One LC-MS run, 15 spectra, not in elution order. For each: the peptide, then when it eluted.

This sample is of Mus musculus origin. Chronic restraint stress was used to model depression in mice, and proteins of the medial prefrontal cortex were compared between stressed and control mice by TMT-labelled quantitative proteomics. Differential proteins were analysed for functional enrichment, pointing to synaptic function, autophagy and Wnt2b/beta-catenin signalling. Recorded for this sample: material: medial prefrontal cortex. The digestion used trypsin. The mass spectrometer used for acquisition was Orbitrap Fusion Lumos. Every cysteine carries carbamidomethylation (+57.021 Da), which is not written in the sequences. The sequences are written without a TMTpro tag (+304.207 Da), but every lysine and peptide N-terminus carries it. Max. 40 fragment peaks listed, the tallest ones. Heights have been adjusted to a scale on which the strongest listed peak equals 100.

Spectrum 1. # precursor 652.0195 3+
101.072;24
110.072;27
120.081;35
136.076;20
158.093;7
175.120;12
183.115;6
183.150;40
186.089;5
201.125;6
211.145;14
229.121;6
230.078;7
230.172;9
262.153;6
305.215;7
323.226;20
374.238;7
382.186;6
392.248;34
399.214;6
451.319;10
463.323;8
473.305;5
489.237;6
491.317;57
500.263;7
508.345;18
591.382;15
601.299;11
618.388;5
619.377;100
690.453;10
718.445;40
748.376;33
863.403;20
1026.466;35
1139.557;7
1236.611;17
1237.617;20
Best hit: SVQVPIYDFTTHSR
Confidence: 99%
Ion assignments:
101.072;24 imm(Q)
110.072;27 imm(H)
120.081;35 imm(F)
136.076;20 imm(Y)
158.093;7 y1-NH3
175.120;12 y1
183.115;6 ?
183.150;40 int(PI-CO)
186.089;5 ?
201.125;6 ?
211.145;14 int(PI)
229.121;6 ?
230.078;7 ?
230.172;9 ?
262.153;6 y2
305.215;7 tag ion
323.226;20 ?
374.238;7 ?
382.186;6 y3-NH3
392.248;34 b1
399.214;6 y3
451.319;10 ?
463.323;8 a2
473.305;5 b2-H2O
489.237;6 int(PIYD)
491.317;57 b2
500.263;7 y4
508.345;18 ?
591.382;15 a3
601.299;11 y5
618.388;5 ?
619.377;100 b3
690.453;10 a4
718.445;40 b4
748.376;33 y6
863.403;20 y7
1026.466;35 y8
1139.557;7 y9
1236.611;17 y10
1237.617;20 y10 iso1
Elution time: 40.1 minutes

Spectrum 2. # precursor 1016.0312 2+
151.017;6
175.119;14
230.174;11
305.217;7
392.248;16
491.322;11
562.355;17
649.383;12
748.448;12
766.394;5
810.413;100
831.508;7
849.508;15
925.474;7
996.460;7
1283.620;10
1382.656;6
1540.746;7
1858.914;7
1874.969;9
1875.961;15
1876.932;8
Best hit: SVASVTWADGTTNVYR
Confidence: 99%
Ion assignments:
151.017;6 ?
175.119;14 y1
230.174;11 ?
305.217;7 tag ion
392.248;16 b1
491.322;11 b2
562.355;17 b3
649.383;12 b4
748.448;12 b5
766.394;5 ?
810.413;100 y7
831.508;7 ?
849.508;15 b6
925.474;7 ?
996.460;7 y9
1283.620;10 y11
1382.656;6 y12
1540.746;7 y14
1858.914;7 ?
1874.969;9 ?
1875.961;15 ?
1876.932;8 ?
Elution time: 39.9 minutes

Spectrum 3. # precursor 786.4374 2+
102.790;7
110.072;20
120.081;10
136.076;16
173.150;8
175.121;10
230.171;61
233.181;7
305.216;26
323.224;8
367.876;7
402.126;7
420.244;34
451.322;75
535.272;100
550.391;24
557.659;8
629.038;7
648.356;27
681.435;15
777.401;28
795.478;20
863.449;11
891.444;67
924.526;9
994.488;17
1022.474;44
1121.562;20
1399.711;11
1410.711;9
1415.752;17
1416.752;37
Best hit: DDIENMVK
Confidence: 99%
Ion assignments:
102.790;7 ?
110.072;20 ?
120.081;10 ?
136.076;16 ?
173.150;8 ?
175.121;10 ?
230.171;61 ?
233.181;7 ?
305.216;26 tag ion
323.224;8 ?
367.876;7 ?
402.126;7 ?
420.244;34 b1
451.322;75 y1
535.272;100 b2
550.391;24 y2
557.659;8 ?
629.038;7 ?
648.356;27 b3
681.435;15 y3
777.401;28 b4
795.478;20 y4
863.449;11 a5
891.444;67 b5
924.526;9 y5
994.488;17 ?
1022.474;44 ?
1121.562;20 b7
1399.711;11 ?
1410.711;9 ?
1415.752;17 ?
1416.752;37 ?
Elution time: 38.0 minutes

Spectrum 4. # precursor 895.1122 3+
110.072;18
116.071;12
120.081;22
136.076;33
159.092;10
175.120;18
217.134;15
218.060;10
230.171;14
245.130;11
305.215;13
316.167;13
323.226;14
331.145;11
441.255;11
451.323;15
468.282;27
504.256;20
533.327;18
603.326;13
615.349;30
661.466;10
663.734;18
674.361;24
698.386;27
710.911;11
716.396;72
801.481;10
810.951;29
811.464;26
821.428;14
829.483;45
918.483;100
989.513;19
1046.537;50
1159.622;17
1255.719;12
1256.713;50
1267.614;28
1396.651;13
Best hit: YFTICGLQEGYEPFAVNTNR
Confidence: 99%
Ion assignments:
110.072;18 ?
116.071;12 ?
120.081;22 imm(F)
136.076;33 imm(Y)
159.092;10 ?
175.120;18 y1
217.134;15 int(PF-CO)
218.060;10 int(CG)
230.171;14 ?
245.130;11 int(PF)
305.215;13 tag ion
316.167;13 int(PFA)
323.226;14 ?
331.145;11 int(ICG)
441.255;11 ?
451.323;15 ?
468.282;27 b1
504.256;20 y4
533.327;18 ?
603.326;13 y5
615.349;30 b2
661.466;10 ?
663.734;18 ?
674.361;24 y6
698.386;27 b3-H2O
710.911;11 ?
716.396;72 b3
801.481;10 a4
810.951;29 ?
811.464;26 b4-H2O
821.428;14 y7
829.483;45 b4
918.483;100 y8
989.513;19 b5
1046.537;50 b6
1159.622;17 b7
1255.719;12 ?
1256.713;50 ?
1267.614;28 y11
1396.651;13 y12
Elution time: 54.9 minutes

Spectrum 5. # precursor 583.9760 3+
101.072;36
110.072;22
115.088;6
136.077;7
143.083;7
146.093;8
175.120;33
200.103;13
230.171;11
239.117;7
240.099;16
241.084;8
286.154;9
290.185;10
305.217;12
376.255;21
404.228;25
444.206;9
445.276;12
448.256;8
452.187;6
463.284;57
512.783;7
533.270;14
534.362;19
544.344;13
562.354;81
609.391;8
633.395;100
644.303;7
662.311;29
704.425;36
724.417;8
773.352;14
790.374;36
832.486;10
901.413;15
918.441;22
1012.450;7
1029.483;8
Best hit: ASVAAQQQEETQR
Confidence: 99%
Ion assignments:
101.072;36 imm(Q)
110.072;22 ?
115.088;6 int(AA-CO)
136.077;7 ?
143.083;7 int(AA)
146.093;8 ?
175.120;33 y1
200.103;13 int(AQ)
230.171;11 ?
239.117;7 ?
240.099;16 ?
241.084;8 ?
286.154;9 y2-NH3
290.185;10 ?
305.217;12 tag ion
376.255;21 b1
404.228;25 y3
444.206;9 ?
445.276;12 b2-H2O
448.256;8 ?
452.187;6 ?
463.284;57 b2
512.783;7 ?
533.270;14 y4
534.362;19 a3
544.344;13 b3-H2O
562.354;81 b3
609.391;8 ?
633.395;100 b4
644.303;7 y5-H2O
662.311;29 y5
704.425;36 b5
724.417;8 ?
773.352;14 y6-NH3
790.374;36 y6
832.486;10 b6
901.413;15 y7-NH3
918.441;22 y7
1012.450;7 ?
1029.483;8 y8-NH3
Elution time: 20.8 minutes

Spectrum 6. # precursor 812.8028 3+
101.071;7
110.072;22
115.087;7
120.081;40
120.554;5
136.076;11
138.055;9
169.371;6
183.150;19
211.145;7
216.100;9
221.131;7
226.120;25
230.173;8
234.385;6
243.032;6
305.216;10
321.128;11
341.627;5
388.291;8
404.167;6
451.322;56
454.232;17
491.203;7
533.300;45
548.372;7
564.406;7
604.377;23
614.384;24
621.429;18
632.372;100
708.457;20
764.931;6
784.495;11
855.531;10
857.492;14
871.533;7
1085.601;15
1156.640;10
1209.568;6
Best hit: GGNVPQLDAPISQFSGLK
Confidence: 99%
Ion assignments:
101.071;7 imm(Q)
110.072;22 ?
115.087;7 ?
120.081;40 imm(F)
120.554;5 ?
136.076;11 ?
138.055;9 ?
169.371;6 ?
183.150;19 int(PI-CO)
211.145;7 int(PI)
216.100;9 int(SQ)
221.131;7 ?
226.120;25 int(PQ)
230.173;8 ?
234.385;6 ?
243.032;6 ?
305.216;10 tag ion
321.128;11 ?
341.627;5 ?
388.291;8 ?
404.167;6 ?
451.322;56 y1
454.232;17 int(PQLD)
491.203;7 ?
533.300;45 b3
548.372;7 ?
564.406;7 y2
604.377;23 a4
614.384;24 ?
621.429;18 y3
632.372;100 b4
708.457;20 y4
764.931;6 ?
784.495;11 ?
855.531;10 y5
857.492;14 b6
871.533;7 ?
1085.601;15 b8
1156.640;10 b9
1209.568;6 ?
Elution time: 49.4 minutes

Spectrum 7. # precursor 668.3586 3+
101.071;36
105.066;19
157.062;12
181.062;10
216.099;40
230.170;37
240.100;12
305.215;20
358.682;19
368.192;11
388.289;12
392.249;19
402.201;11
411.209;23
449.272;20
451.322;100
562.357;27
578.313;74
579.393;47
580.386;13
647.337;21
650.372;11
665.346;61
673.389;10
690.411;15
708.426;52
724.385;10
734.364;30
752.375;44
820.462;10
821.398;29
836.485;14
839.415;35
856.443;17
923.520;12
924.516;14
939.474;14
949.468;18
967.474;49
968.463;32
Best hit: SGESSSQLSQEQK
Confidence: 99%
Ion assignments:
101.071;36 imm(Q)
105.066;19 ?
157.062;12 ?
181.062;10 ?
216.099;40 int(SQ)
230.170;37 ?
240.100;12 ?
305.215;20 tag ion
358.682;19 ?
368.192;11 ?
388.289;12 ?
392.249;19 b1
402.201;11 ?
411.209;23 ?
449.272;20 b2
451.322;100 y1
562.357;27 y2-NH3
578.313;74 b3
579.393;47 ?
580.386;13 ?
647.337;21 b4-H2O
650.372;11 ?
665.346;61 b4
673.389;10 ?
690.411;15 y3-H2O
708.426;52 y3
724.385;10 a5
734.364;30 b5-H2O
752.375;44 b5
820.462;10 ?
821.398;29 b6-H2O
836.485;14 y4
839.415;35 b6
856.443;17 ?
923.520;12 y5
924.516;14 ?
939.474;14 a7
949.468;18 b7-H2O
967.474;49 b7
968.463;32 ?
Elution time: 22.8 minutes

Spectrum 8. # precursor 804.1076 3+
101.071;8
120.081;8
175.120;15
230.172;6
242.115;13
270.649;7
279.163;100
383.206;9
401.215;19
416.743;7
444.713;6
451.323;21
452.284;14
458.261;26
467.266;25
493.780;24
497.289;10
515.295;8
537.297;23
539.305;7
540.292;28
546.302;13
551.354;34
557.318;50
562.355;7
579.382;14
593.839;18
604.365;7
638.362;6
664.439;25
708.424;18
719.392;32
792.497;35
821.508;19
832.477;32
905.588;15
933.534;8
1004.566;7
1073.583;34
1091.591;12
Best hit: FVLQLLELFDSEDPRER
Confidence: 99%
Ion assignments:
101.071;8 imm(Q)
120.081;8 imm(F)
175.120;15 y1
230.172;6 ?
242.115;13 ?
270.649;7 y4-NH3^2
279.163;100 y4^2
383.206;9 int(PRE)
401.215;19 ?
416.743;7 ?
444.713;6 y7^2
451.323;21 ?
452.284;14 b1
458.261;26 ?
467.266;25 ?
493.780;24 ?
497.289;10 ?
515.295;8 ?
537.297;23 ?
539.305;7 y4-H2O
540.292;28 y4-NH3
546.302;13 ?
551.354;34 b2
557.318;50 y4
562.355;7 ?
579.382;14 ?
593.839;18 ?
604.365;7 ?
638.362;6 ?
664.439;25 b3
708.424;18 ?
719.392;32 ?
792.497;35 b4
821.508;19 ?
832.477;32 ?
905.588;15 b5
933.534;8 ?
1004.566;7 ?
1073.583;34 ?
1091.591;12 ?
Probably mixed in: GLEDITASIAMAIIEQK, 3+, precursor 804.47. Ions: y1 at 451.323, y2 at 579.382, b3 at 604.365, y3 at 708.424, b4 at 719.392, y4 at 821.508, b5 at 832.477, b7 at 1004.566, b8 at 1091.591
Elution time: 61.1 minutes

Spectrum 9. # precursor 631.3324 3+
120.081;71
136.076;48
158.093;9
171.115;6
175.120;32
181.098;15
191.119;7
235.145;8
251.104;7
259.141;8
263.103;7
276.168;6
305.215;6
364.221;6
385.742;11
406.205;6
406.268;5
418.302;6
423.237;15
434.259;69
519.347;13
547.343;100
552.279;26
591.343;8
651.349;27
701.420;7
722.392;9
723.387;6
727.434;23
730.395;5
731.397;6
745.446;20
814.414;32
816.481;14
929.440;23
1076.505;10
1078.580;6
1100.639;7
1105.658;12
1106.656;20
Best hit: ELPTAFDYVEFTR
Confidence: 99%
Ion assignments:
120.081;71 imm(F)
136.076;48 imm(Y)
158.093;9 y1-NH3
171.115;6 ?
175.120;32 y1
181.098;15 ?
191.119;7 ?
235.145;8 ?
251.104;7 ?
259.141;8 y2-NH3
263.103;7 int(FD)
276.168;6 y2
305.215;6 tag ion
364.221;6 ?
385.742;11 ?
406.205;6 ?
406.268;5 a1
418.302;6 ?
423.237;15 y3
434.259;69 b1
519.347;13 a2
547.343;100 b2
552.279;26 y4
591.343;8 ?
651.349;27 y5
701.420;7 ?
722.392;9 ?
723.387;6 ?
727.434;23 b4-H2O
730.395;5 ?
731.397;6 ?
745.446;20 b4
814.414;32 y6
816.481;14 b5
929.440;23 y7
1076.505;10 y8
1078.580;6 b7
1100.639;7 ?
1105.658;12 ?
1106.656;20 ?
Elution time: 53.0 minutes

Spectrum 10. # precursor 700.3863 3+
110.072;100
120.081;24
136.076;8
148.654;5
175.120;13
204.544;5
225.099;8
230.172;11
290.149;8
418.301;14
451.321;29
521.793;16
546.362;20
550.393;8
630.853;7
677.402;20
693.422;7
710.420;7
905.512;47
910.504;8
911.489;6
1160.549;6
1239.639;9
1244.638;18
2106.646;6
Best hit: LQMLDHFAECVK
Confidence: 99%
Ion assignments:
110.072;100 imm(H)
120.081;24 imm(F)
136.076;8 ?
148.654;5 ?
175.120;13 ?
204.544;5 ?
225.099;8 ?
230.172;11 ?
290.149;8 ?
418.301;14 b1
451.321;29 y1
521.793;16 b6^2
546.362;20 b2
550.393;8 y2
630.853;7 b8^2
677.402;20 b3
693.422;7 ?
710.420;7 y3
905.512;47 b5
910.504;8 y5
911.489;6 ?
1160.549;6 ?
1239.639;9 ?
1244.638;18 ?
2106.646;6 ?
Elution time: 49.1 minutes

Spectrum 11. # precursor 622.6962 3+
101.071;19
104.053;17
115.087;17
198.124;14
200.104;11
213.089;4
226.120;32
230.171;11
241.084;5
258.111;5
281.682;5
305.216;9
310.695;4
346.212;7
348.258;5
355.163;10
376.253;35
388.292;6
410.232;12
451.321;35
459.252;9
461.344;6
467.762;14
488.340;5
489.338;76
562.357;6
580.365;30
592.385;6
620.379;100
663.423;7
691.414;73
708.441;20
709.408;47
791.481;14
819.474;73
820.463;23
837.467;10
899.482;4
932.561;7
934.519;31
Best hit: AIMAQLPQEEK
Confidence: 99%
Ion assignments:
101.071;19 imm(Q)
104.053;17 imm(M)
115.087;17 ?
198.124;14 int(PQ-CO)
200.104;11 int(AQ)
213.089;4 ?
226.120;32 int(PQ)
230.171;11 ?
241.084;5 ?
258.111;5 int(QE)
281.682;5 y2-H2O^2
305.216;9 tag ion
310.695;4 ?
346.212;7 ?
348.258;5 a1
355.163;10 int(PQE)
376.253;35 b1
388.292;6 ?
410.232;12 y4-H2O^2
451.321;35 y1
459.252;9 y5-NH3^2
461.344;6 a2
467.762;14 y5^2
488.340;5 ?
489.338;76 b2
562.357;6 y2-H2O
580.365;30 y2
592.385;6 a3
620.379;100 b3
663.423;7 a4
691.414;73 b4
708.441;20 ?
709.408;47 y3
791.481;14 a5
819.474;73 b5
820.463;23 ?
837.467;10 y4
899.482;4 ?
932.561;7 b6
934.519;31 y5
Elution time: 38.7 minutes

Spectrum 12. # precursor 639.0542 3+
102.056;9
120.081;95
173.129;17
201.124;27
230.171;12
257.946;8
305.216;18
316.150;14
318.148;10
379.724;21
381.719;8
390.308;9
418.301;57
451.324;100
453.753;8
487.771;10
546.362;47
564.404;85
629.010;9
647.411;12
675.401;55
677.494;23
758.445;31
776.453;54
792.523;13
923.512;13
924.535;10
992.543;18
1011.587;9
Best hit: LQETFSLDLLK
Confidence: 99%
Ion assignments:
102.056;9 imm(E)
120.081;95 imm(F)
173.129;17 int(SL-CO)
201.124;27 int(SL)
230.171;12 ?
257.946;8 ?
305.216;18 tag ion
316.150;14 int(SLD)
318.148;10 ?
379.724;21 ?
381.719;8 ?
390.308;9 a1
418.301;57 b1
451.324;100 y1
453.753;8 ?
487.771;10 ?
546.362;47 b2
564.404;85 y2
629.010;9 ?
647.411;12 a3
675.401;55 b3
677.494;23 y3
758.445;31 b4-H2O
776.453;54 b4
792.523;13 y4
923.512;13 b5
924.535;10 ?
992.543;18 b6-H2O
1011.587;9 ?
Elution time: 56.4 minutes

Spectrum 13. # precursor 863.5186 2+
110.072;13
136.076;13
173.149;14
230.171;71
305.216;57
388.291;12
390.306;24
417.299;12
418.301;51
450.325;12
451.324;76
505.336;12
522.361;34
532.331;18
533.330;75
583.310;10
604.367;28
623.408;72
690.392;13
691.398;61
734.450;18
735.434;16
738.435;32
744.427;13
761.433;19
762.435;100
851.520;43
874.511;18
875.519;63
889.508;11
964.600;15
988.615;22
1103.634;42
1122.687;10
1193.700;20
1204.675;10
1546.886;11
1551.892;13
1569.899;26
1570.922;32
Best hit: LDASAILDTAK
Confidence: 99%
Ion assignments:
110.072;13 ?
136.076;13 ?
173.149;14 ?
230.171;71 ?
305.216;57 tag ion
388.291;12 ?
390.306;24 a1
417.299;12 ?
418.301;51 b1
450.325;12 ?
451.324;76 y1
505.336;12 a2
522.361;34 y2
532.331;18 ?
533.330;75 b2
583.310;10 ?
604.367;28 b3
623.408;72 y3
690.392;13 ?
691.398;61 b4
734.450;18 ?
735.434;16 ?
738.435;32 y4
744.427;13 b5-H2O
761.433;19 ?
762.435;100 b5
851.520;43 y5
874.511;18 ?
875.519;63 b6
889.508;11 ?
964.600;15 y6
988.615;22 b7
1103.634;42 b8
1122.687;10 y8
1193.700;20 y9
1204.675;10 b9
1546.886;11 ?
1551.892;13 ?
1569.899;26 ?
1570.922;32 ?
Elution time: 46.8 minutes

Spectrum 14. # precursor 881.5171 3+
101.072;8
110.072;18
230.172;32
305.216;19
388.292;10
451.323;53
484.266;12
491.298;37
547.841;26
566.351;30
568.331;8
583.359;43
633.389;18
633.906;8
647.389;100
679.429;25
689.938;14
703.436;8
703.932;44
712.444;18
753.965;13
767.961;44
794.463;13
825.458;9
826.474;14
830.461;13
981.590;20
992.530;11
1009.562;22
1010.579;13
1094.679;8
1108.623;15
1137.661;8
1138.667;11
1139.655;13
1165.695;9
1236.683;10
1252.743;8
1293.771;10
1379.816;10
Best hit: EKDLAQLQVQSDLDK
Confidence: 99%
Ion assignments:
101.072;8 imm(Q)
110.072;18 ?
230.172;32 ?
305.216;19 tag ion
388.292;10 ?
451.323;53 y1
484.266;12 ?
491.298;37 b3^2
547.841;26 b4^2
566.351;30 y2
568.331;8 ?
583.359;43 b5^2
633.389;18 ?
633.906;8 ?
647.389;100 b6^2
679.429;25 y3
689.938;14 ?
703.436;8 ?
703.932;44 b7^2
712.444;18 ?
753.965;13 ?
767.961;44 b8^2
794.463;13 y4
825.458;9 ?
826.474;14 ?
830.461;13 ?
981.590;20 b3
992.530;11 y6-NH3
1009.562;22 y6
1010.579;13 ?
1094.679;8 b4
1108.623;15 y7
1137.661;8 ?
1138.667;11 ?
1139.655;13 ?
1165.695;9 ?
1236.683;10 y8
1252.743;8 ?
1293.771;10 b6
1379.816;10 ?
Elution time: 38.4 minutes

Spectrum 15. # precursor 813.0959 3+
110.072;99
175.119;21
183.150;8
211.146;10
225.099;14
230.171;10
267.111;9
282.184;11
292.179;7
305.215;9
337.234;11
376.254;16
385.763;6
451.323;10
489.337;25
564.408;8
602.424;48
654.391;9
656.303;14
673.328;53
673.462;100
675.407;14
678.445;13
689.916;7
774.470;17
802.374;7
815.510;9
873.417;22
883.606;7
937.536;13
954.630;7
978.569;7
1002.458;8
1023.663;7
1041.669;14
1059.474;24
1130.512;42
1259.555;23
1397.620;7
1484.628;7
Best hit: ALLAPLASHEAGEAEPGSQER
Confidence: 99%
Ion assignments:
110.072;99 imm(H)
175.119;21 y1
183.150;8 int(PL-CO)
211.146;10 int(PL)
225.099;14 int(SH)
230.171;10 ?
267.111;9 int(HE)
282.184;11 int(LAP)
292.179;7 ?
305.215;9 tag ion
337.234;11 ?
376.254;16 b1
385.763;6 ?
451.323;10 ?
489.337;25 b2
564.408;8 ?
602.424;48 b3
654.391;9 b10^2
656.303;14 y6-NH3
673.328;53 y6
673.462;100 b4
675.407;14 ?
678.445;13 ?
689.916;7 b11^2
774.470;17 ?
802.374;7 y7
815.510;9 ?
873.417;22 y8
883.606;7 b6
937.536;13 ?
954.630;7 b7
978.569;7 ?
1002.458;8 y9
1023.663;7 b8-H2O
1041.669;14 b8
1059.474;24 y10
1130.512;42 y11
1259.555;23 y12
1397.620;7 ?
1484.628;7 ?
Elution time: 36.2 minutes